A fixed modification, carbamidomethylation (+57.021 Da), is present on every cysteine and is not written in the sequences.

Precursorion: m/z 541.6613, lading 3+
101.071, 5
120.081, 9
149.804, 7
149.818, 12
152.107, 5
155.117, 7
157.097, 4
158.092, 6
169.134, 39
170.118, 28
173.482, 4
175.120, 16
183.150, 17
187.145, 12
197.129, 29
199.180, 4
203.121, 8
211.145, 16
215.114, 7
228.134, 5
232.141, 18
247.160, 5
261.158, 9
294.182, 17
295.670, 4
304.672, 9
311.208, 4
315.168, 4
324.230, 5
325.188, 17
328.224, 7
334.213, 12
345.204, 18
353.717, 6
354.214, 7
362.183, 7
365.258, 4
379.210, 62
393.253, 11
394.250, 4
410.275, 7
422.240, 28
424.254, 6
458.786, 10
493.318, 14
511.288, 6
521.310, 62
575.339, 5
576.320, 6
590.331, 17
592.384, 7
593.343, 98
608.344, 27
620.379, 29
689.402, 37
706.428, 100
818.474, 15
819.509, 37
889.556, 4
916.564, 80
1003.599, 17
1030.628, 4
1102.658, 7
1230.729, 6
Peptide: VPPVQVSPLIK(+86.04)FGR
P(correct): 90%
Runners-up: none close
Calculated mass: 1621.9556 Da; Precursor mass error: +4.0 ppm; Share of listed intensity explained: 82%; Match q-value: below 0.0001; Protein match: ATP synthase F(0) complex subunit e, mitochondrial (Atp5me, Q06185); Protein positions: 2-15; Taxon: Mus musculus; Observed mass: 1621.962 Da
Peak labels: y1 +R at 175.12, y2 +G at 232.14, y3 +F at 379.21, y4 +K(+86.04) at 593.34, y5 +I at 706.43, y5^2+ at 353.72, y6 +L at 819.51, y7 +P at 916.56, y7^2+ at 458.79, y8 +S at 1003.60, y9 +V at 1102.66, y10 +Q at 1230.73, b2 +VP at 197.13, b3 +P at 294.18, b4 +V at 393.25, b5 +Q at 521.31, b6 +V at 620.38, b10 at 1030.63, y1-17 at 158.09, y2-17 at 215.11, y3-17 at 362.18, y4-17 at 576.32, y5-17^2+ at 345.20, b7-18 at 689.40, a2 at 169.13, a4 at 365.26, a5 at 493.32, a6 at 592.38, internal PL-28 at 183.15, internal PL at 211.15, internal VQ at 228.13, internal QVS at 315.17, internal PLI at 324.23, internal PVQ at 325.19, internal IK(+86.04) at 328.22, internal PPVQ at 422.24, internal PVQV at 424.25, internal PVQVS at 511.29, internal PPVQVS at 608.34, Q immonium at 101.07, F immonium at 120.08

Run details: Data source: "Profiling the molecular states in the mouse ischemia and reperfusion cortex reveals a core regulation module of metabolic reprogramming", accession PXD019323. In terms of species, the sample is from Mus musculus. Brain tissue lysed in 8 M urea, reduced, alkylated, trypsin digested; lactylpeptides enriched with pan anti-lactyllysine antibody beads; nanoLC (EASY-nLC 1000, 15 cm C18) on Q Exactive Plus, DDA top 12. The digest was prepared with trypsin. Instrument: Q Exactive Plus; fragmentation: HCD.